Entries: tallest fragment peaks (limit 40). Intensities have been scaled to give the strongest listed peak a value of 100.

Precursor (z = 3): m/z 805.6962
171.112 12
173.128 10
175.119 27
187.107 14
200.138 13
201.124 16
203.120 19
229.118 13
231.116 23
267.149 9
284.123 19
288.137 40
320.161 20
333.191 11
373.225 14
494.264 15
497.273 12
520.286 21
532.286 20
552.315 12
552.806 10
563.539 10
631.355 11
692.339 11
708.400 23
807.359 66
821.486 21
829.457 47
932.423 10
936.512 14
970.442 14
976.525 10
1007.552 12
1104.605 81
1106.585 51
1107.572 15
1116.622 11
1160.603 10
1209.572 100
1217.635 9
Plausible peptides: {"MQC[+57.0215]SFGWDWGPSFPTQGIWK": "highly likely, 90%"}
Chemical formula: C113H151N27O29S2
Mass error: +2.3 ppm
Explained intensity: 13%
Bonds covered: 7 of 19
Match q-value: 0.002
Peak annotations: 829.457 (y7) | 532.286 (y9++) | 631.355 (y5) | 333.191 (y2) | 976.525 (y8) | 1160.603 (y10) | 1217.635 (y11)

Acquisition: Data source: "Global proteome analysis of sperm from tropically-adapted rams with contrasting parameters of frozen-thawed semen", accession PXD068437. The sample analysed here came from Ovis aries. Label-free shotgun proteomics of sperm from tropically adapted hair rams classified as high or low semen freezability based on the loss of post-thaw motility. Each ram contributed two pooled sperm samples, from odd- and even-numbered collection days, each run in technical duplicate. The aim was to find proteins linked to sperm cryotolerance. Sample conditions: strain: hair sheep. Enzymatic digestion was performed using trypsin. Note that the instrument was Q Exactive Plus.